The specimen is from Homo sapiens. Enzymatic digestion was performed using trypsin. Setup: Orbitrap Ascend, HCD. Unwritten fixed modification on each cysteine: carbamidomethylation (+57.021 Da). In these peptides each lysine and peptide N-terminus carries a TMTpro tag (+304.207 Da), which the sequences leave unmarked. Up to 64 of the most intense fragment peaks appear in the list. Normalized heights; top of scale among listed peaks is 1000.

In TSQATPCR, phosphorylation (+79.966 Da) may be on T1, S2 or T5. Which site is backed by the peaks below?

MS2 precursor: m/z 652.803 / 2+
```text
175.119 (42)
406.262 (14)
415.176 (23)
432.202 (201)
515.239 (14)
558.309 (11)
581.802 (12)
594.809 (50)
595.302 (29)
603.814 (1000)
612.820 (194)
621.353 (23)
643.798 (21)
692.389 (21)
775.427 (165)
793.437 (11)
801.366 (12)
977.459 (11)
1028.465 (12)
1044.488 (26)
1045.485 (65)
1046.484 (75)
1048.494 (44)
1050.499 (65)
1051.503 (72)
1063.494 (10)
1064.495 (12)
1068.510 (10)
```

The modified site is T5, giving TSQAT[Phospho]PCR. b3 at 621.353 and b4 at 692.389 can be matched with the modification on T5, but not with it on S2. b1 at 406.262, b3 at 621.353 and b4 at 692.389 can be explained by T5 but not by T1.

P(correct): 99%
Fragment assignments:
175.119 → y1
406.262 → b1
415.176 → y3-17
432.202 → y3
515.239 → y4-98
603.814 → precursor-98^2
621.353 → b3
643.798 → precursor-18^2
692.389 → b4
775.427 → b5-98
801.366 → y7-98